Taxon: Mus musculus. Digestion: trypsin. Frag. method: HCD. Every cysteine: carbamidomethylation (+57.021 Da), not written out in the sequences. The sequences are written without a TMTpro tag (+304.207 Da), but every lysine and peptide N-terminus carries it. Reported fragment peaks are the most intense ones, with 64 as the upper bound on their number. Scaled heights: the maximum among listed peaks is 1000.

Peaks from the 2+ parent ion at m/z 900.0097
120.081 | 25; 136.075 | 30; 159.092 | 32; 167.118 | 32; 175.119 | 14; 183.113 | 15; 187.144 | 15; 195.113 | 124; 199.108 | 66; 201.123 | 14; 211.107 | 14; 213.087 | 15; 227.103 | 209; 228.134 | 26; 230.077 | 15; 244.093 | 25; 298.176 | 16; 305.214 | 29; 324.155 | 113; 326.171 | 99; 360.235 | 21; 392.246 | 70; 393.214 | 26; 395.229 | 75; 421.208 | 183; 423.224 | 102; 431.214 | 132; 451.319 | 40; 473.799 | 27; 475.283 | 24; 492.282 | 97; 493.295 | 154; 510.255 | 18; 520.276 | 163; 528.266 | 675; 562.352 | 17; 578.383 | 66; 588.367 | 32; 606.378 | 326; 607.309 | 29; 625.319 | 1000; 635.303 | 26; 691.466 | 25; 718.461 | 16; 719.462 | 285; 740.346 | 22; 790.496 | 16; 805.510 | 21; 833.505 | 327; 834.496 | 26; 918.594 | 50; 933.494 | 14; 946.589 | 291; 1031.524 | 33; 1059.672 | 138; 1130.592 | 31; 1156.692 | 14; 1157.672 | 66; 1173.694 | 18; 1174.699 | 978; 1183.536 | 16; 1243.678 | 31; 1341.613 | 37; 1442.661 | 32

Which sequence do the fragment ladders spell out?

The precursor is at m/z 900.0097, its charge is 2+, and its neutral mass is 1798.005 Da.

y ladder as read from the C-terminus, with water plus a proton (19.018) as the base:
y? 431.214: +412.196 = residues left unassigned
y? 528.266: +97.052 = P
y? 625.319: +97.053 = P
y? 740.346: +115.027 = D
Mass difference, last y ion to MH+: 1058.67 = residues left unassigned

b ladder, starting at 1.007 for a proton, read from the N-terminus:
b1 392.246: +391.239 = S with the terminal +304.21
b2 493.295: +101.049 = T
b3 606.378: +113.083 = L/I
b4 719.462: +113.084 = L/I
b5 833.505: +114.043 = N
b6 946.589: +113.084 = L/I
b7 1059.672: +113.083 = L/I
b8 1174.699: +115.027 = D

From these steps alone: STLLNLLDPP[gap 412.196]. Leu and Ile weigh the same, so both are written L.

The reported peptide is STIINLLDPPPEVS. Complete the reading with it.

412.196 Da is PEVS, whose residues add up to 412.196.
Peptide mass: 1798.005 Da (calculated).

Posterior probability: 99%
Assigned peaks:
- internal PP-CO, 167.12
- internal PP, 195.11
- internal PE-CO, 199.11
- internal DP, 213.09
- internal PE, 227.10
- internal IN, 228.13
- cleaved tag, 305.21
- internal PPE, 324.16
- internal LDP, 326.17
- b1+, 392.25
- internal PPPE, 421.21
- internal LDPP, 423.22
- y4+, 431.21
- b2-H2O+, 475.28
- b2+, 493.30
- y5-H2O+, 510.26
- internal PPPEV, 520.28
- y5+, 528.27
- a3+, 578.38
- b3-H2O+, 588.37
- b3+, 606.38
- y6-H2O+, 607.31
- y6+, 625.32
- a4+, 691.47
- b4+, 719.46
- y7+, 740.35
- a5+, 805.51
- b5+, 833.51
- a6+, 918.59
- b6+, 946.59
- b7+, 1059.67
- b8-H2O+, 1156.69
- b8-NH3+, 1157.67
- b8+, 1174.70